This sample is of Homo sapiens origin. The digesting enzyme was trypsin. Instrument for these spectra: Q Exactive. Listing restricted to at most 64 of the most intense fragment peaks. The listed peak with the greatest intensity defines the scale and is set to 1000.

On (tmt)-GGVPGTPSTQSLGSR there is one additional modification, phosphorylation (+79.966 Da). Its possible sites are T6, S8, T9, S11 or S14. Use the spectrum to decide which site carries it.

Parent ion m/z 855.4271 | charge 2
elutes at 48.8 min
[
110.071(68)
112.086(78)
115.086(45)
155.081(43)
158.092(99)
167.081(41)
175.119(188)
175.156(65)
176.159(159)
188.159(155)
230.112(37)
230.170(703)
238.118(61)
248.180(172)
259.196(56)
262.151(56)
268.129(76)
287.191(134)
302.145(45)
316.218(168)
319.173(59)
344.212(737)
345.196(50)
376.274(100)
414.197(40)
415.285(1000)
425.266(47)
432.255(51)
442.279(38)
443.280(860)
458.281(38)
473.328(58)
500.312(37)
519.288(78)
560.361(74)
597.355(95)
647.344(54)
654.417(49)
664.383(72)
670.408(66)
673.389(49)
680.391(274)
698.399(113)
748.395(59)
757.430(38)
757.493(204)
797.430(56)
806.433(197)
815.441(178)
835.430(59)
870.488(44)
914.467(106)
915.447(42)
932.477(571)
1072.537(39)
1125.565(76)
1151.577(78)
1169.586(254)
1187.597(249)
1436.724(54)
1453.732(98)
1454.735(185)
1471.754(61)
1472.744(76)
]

A fit to y8 at 835.430 and y9 at 932.477 is obtained with T6 and not with S8. On the basis of y7 at 748.395, y8 at 835.430 and y9 at 932.477, the site that fits is T6, not T9. Fits T6, not S11: y5 at 519.288, y7 at 748.395 and y9 at 932.477. The modification is on T6: (tmt)-GGVPGT(ph)PSTQSLGSR.

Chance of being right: 0.99
Ions assigned:
112.086: Imm-R-NH3
155.081: int PG
158.092: y1-NH3
175.119: y1
230.112: int TQ
230.170: whole tag
259.196: a1
262.151: y2
287.191: b1
302.145: y3-NH3
316.218: a2
319.173: y3
344.212: b2
414.197: int PSTQ
415.285: a3
425.266: b3-H2O
432.255: y4
443.280: b3
519.288: y5
597.355: b5
647.344: y6
680.391: b6-H3PO4
748.395: y7
806.433: prec-H3PO4^2
835.430: y8
914.467: y9-H2O
915.447: y9-NH3
932.477: y9
1072.537: y11-H3PO4
1169.586: y12-H3PO4